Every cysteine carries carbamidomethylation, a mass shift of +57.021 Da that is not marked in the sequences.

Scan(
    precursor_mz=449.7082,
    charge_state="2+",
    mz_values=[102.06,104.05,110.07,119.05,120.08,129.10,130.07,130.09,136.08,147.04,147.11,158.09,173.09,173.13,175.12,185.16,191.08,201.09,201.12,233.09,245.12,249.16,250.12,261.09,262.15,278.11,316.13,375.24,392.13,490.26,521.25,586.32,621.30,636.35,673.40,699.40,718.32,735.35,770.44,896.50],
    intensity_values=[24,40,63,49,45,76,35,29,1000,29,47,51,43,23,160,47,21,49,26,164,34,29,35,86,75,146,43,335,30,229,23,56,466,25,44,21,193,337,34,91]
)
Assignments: 136.08 -> imm(Y), 621.30 -> y5, 735.35 -> y6, 375.24 -> y3, 490.26 -> y4, 718.32 -> y6-NH3, 175.12 -> y1, 278.11 -> b2, 261.09 -> b2-NH3, 262.15 -> y2, 158.09 -> y1-NH3, 104.05 -> imm(M), 250.12 -> a2, 245.12 -> y2-NH3, 392.13 -> b3-NH3, 201.12 -> LS internal, 173.13 -> LS-CO internal
ID: YNMDLSR
Probability: 0.99
Chemical formula: C37H59N11O13S | Monoisotopic mass: 897.4015 Da | Cleavages seen: 6 of 6 | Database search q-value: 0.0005 | Taxon: Trypanosoma brucei | Residues the ladder does not order: none

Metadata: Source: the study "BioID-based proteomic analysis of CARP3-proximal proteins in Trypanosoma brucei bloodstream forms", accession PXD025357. Sample organism: Trypanosoma brucei. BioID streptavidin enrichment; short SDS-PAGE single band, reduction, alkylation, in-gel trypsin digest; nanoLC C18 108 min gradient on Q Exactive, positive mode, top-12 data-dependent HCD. Proteins were proteolysed with trypsin. The mass spectrometer was Q Exactive. Note that fragments of known charge are reported as if singly charged.